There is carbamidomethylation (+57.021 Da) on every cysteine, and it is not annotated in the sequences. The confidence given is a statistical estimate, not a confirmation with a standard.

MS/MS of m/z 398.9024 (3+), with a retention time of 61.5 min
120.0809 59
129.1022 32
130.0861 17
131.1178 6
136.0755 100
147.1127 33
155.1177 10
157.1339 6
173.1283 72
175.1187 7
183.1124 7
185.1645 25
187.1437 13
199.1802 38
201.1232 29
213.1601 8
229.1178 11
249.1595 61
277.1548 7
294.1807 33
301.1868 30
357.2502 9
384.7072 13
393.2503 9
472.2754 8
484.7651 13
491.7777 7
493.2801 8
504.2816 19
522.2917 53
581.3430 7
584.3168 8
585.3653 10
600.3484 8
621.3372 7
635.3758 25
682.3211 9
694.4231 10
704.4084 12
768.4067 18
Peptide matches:
- LISLFQAM[Oxidation]KK (secure)
Backbone bonds with an ion: 5 of 9
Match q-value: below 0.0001
Protein match: Plectin (PLEC, Q15149)
Residues: 4159-4168
Neutral mass: 1193.685 Da
Interpreted peaks: F immonium (120.0809) | y1-H2O (129.1022) | y1-NH3 (130.0861) | y1 (147.1127) | a2 (199.1802) | y6++ (384.7072) | y8++ (484.7651) | y4 (493.2801) | y5 (621.3372) | y6-CH4SO (704.4084) | y6 (768.4067)

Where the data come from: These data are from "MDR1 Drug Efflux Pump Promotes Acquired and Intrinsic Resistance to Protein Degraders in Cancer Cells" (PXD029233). This sample is of Homo sapiens origin. Sample conditions: strain: SUM159; material: cancer cells; resistance: MZ1-resistant; extract: total proteome. The proteins had been digested by trypsin. Fragmentation mode: HCD.